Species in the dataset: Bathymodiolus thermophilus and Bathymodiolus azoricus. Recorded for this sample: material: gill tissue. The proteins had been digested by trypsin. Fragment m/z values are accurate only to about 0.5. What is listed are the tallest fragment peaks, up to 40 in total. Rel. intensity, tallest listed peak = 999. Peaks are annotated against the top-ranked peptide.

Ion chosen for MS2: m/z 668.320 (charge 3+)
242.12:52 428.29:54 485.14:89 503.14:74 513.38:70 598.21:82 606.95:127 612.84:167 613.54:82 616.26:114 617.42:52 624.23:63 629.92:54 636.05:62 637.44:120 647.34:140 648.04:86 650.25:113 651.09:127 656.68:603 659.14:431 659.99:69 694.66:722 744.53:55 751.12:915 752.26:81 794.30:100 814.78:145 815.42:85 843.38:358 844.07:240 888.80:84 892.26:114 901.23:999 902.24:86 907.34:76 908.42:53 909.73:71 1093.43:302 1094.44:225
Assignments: 647.34 [y5] | 612.84 [y10²⁺] | 694.66 [y11²⁺] | 751.12 [y12²⁺] | 814.78 [y13²⁺] | 843.38 [y14²⁺] | 901.23 [y15²⁺] | 503.14 [b5] | 616.26 [b6] | 744.53 [y6-H2O] | 485.14 [b5-H2O] | 598.21 [b6-H2O] | 617.42 [b6 M+1]
Proposed sequence: DSDGQLYSLYVDTQKDR [0.90]
Modifications: none; Formula: C85H131N23O33; Calculated mass: 2001.9280 Da; Share of listed intensity explained: 52%; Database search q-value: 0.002; Measured neutral mass: 2001.938 Da; Order not fixed by the main ion series: D1-S2, S8-D12, T13-R17